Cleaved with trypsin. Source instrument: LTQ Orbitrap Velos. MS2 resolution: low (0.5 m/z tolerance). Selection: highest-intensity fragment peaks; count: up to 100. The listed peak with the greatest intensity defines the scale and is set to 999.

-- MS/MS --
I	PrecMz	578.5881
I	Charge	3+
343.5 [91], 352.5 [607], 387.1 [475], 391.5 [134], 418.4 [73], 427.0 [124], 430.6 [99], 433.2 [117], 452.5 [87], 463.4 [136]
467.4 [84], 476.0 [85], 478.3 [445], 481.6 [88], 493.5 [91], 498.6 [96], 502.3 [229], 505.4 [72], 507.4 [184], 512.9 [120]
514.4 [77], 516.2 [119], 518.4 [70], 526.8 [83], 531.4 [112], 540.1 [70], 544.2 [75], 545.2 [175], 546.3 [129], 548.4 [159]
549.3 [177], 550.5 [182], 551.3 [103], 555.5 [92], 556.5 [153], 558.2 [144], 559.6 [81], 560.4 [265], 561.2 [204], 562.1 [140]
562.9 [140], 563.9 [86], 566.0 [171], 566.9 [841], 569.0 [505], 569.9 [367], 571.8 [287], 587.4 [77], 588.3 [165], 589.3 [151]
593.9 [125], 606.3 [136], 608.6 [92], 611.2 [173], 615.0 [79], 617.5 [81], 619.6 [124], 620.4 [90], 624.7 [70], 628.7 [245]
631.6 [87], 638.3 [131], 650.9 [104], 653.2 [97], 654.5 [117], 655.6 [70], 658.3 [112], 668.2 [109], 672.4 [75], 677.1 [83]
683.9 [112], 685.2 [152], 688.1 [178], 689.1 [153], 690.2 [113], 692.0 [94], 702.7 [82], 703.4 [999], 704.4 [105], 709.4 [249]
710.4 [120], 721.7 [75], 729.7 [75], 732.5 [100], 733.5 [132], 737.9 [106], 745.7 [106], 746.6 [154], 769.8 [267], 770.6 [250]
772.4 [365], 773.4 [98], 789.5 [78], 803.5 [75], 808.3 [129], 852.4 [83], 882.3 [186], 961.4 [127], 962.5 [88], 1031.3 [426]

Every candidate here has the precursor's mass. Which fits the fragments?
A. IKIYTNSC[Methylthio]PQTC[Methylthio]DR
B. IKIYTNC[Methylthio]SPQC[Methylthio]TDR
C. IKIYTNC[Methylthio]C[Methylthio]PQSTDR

Pick C, IKIYTNC[Methylthio]C[Methylthio]PQSTDR.

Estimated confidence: confident, 99%
Fragment matches: 352.5 (y6 2+), 478.3 (y4), 516.2 (b8 2+), 518.4 (b4), 558.2 (y9 2+), 606.3 (y5), 628.7 (b10 2+), 672.4 (b11 2+), 703.4 (y6), 704.4 (y6 M+1), 733.5 (b6), 852.4 (y7), 882.3 (b7), 1031.3 (b8)